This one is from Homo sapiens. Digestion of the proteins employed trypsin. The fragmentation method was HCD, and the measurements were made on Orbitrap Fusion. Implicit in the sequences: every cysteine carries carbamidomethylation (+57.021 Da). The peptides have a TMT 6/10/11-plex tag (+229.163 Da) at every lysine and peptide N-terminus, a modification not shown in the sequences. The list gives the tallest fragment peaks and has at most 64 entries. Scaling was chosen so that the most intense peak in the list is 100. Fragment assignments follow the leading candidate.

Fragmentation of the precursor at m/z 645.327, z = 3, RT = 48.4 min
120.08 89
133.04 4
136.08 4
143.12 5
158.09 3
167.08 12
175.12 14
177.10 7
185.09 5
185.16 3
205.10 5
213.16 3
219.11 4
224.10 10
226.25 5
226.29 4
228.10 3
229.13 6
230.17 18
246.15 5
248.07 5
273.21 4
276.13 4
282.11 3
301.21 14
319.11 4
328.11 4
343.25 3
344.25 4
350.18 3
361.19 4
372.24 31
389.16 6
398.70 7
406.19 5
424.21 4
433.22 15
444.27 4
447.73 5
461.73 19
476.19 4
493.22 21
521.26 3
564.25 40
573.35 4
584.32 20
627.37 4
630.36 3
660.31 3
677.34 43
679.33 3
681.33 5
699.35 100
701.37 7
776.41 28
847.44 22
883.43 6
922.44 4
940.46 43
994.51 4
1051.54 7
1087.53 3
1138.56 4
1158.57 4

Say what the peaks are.
y1 +R (175.12); y2 +A (246.15); y3 +C (406.19); y4 +S (493.22); y5 +A (564.25); y6 +L (677.34); y7 +V (776.41); y8 +A (847.44); y9 +F (994.51); y10 +G (1051.54); y11 +S (1138.56); b1 +A (301.21); b2 +A (372.24); b4 +PD (584.32); b5 +D (699.35); b7 +PS (883.43); b8 +G (940.46); b9 +F (1087.53); b10 +A (1158.57); y1-NH3 (158.09); y2-NH3 (229.13); y3-NH3 (389.16); y4-NH3 (476.19); y6-NH3 (660.31); b5-H2O (681.33); b8-H2O (922.44); a1 (273.21); a2 (344.25); internal PS-H2O (167.08); internal GF-CO (177.10); internal PS (185.09); internal VL-CO (185.16); internal GF (205.10); internal VL (213.16); internal FA (219.11); internal SC (248.07); internal GFA (276.13); internal ASC (319.11); internal PDD (328.11); imm(F) (120.08); imm(C(cam)) (133.04); tag ion (230.17)

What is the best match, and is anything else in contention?
AAPDDPSGFAVLASCAR
Reliability: almost certain

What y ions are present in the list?
y1, y2, y3, y4, y5, y6, y7, y8, y9, y10 and y11.

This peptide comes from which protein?
Sedoheptulokinase (SHPK, Q9UHJ6), residues 24 to 40.